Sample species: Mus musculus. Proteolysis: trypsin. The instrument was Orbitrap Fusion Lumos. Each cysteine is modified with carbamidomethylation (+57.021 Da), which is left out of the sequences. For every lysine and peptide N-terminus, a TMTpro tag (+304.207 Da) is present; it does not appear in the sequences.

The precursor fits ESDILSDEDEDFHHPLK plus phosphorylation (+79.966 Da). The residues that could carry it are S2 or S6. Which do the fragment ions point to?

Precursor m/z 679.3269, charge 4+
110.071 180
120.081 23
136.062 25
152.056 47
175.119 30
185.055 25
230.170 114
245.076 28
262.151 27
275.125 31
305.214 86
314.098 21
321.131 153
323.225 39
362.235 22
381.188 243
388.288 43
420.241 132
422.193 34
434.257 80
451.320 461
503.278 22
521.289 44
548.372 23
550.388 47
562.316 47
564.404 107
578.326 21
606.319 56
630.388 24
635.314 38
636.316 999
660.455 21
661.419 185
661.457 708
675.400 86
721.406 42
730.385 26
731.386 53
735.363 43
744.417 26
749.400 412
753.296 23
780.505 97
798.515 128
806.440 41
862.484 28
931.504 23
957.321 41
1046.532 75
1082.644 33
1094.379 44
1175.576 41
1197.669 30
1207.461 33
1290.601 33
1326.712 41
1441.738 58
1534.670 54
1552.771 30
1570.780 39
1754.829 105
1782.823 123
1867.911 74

The modified site is S6, giving ESDILS(ph)DEDEDFHHPLK. The evidence from b2 at 521.289, b3 at 636.316 and b4 at 749.400 fits S6 and not S2.

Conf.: confident
Labelled peaks: 451.320 is y1; 564.404 is y2; 661.457 is y3; 798.515 is y4; 1082.644 is y6; 1197.669 is y7; 1326.712 is y8; 1441.738 is y9; 1570.780 is y10; 434.257 is b1; 521.289 is b2; 636.316 is b3; 749.400 is b4; 862.484 is b5; 780.505 is y4-H2O; 1552.771 is y10-H2O; 1754.829 is y12-H3PO4; 1867.911 is y13-H3PO4; 503.278 is b2-H2O; 731.386 is b4-H2O; 931.504 is b6-H3PO4; 1046.532 is b7-H3PO4; 1175.576 is b8-H3PO4; 1290.601 is b9-H3PO4; 1534.670 is b11-H3PO4; 721.406 is a4; 245.076 is DE internal; 275.125 is HH internal; 422.193 is FHH internal; 110.071 is imm(H); 120.081 is imm(F); 305.214 is whole tag